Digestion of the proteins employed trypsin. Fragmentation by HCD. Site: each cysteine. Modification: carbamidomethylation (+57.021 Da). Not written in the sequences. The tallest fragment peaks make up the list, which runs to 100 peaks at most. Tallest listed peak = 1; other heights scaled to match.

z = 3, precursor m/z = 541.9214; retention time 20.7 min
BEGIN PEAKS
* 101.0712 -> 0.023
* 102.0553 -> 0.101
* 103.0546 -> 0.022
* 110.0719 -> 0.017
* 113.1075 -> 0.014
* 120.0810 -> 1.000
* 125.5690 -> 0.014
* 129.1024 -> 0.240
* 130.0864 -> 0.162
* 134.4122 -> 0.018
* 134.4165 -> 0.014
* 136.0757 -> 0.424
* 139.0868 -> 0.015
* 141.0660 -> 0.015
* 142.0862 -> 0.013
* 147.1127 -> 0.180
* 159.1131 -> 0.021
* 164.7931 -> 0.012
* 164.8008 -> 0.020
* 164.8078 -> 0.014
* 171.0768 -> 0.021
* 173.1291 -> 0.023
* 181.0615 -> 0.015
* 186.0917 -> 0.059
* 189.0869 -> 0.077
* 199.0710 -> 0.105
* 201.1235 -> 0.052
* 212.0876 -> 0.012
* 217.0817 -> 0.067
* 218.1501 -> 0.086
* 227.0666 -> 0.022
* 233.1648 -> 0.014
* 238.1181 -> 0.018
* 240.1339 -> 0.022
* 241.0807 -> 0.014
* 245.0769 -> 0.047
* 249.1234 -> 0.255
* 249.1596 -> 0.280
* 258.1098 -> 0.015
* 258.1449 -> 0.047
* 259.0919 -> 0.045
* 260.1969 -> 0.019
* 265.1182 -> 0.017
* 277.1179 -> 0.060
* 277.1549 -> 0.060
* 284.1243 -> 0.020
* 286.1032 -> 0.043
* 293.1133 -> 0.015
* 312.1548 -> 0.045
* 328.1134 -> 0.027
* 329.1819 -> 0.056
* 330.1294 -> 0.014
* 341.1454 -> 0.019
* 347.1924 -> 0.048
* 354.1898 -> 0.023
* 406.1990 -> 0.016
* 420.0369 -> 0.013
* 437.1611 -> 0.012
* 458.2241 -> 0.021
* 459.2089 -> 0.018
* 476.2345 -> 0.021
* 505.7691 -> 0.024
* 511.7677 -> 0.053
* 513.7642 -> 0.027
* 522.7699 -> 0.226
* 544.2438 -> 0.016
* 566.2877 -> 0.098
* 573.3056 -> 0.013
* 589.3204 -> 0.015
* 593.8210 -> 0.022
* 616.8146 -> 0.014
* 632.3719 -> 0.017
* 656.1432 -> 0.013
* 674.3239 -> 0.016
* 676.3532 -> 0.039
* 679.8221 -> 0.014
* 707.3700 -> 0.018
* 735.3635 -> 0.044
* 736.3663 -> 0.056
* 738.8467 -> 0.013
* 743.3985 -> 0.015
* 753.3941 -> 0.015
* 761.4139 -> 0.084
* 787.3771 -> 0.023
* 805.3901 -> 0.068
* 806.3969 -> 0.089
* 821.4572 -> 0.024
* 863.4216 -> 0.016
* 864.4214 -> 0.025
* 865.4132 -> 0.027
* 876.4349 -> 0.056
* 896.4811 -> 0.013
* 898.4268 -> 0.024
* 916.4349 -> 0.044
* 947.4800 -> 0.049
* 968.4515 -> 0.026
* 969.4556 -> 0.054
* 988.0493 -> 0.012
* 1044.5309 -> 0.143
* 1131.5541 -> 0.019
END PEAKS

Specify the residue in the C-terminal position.
Lysine (K).

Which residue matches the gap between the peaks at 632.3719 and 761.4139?
They sit 129.0420 apart, and that matches glutamate (E) (residue mass 129.0426).

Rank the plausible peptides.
{"FEDTSPADERLSEK": "very high"}

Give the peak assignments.
120.0810  Imm-F
249.1234  a2
129.1024  y1-18
522.7699  y9^2
147.1127  y1
130.0864  y1-17
1044.5309  y9
199.0710  internal DT-18
102.0553  Imm-E
566.2877  y10^2
761.4139  y6
189.0869  internal TS
217.0817  internal DT
277.1179  b2
876.4349  y7
201.1235  internal LS
947.4800  y8
258.1449  y2-18
245.0769  internal ED
513.7642  y9-18^2
173.1291  internal LS-28
227.0666  internal ED-18
171.0768  internal TS-18
284.1243  internal PAD
1131.5541  y10
632.3719  y5
674.3239  y12^2
743.3985  y6-18
616.8146  y11^2
738.8467  y13^2
Probable co-eluting peptide: IYESIEEAK/2 at m/z 541.27, with y2 218.1501, b2 277.1549, y3 347.1924, b3 406.1990, y4 476.2345, y5 589.3204, y6 676.3532, y7 805.3901, y8 968.4515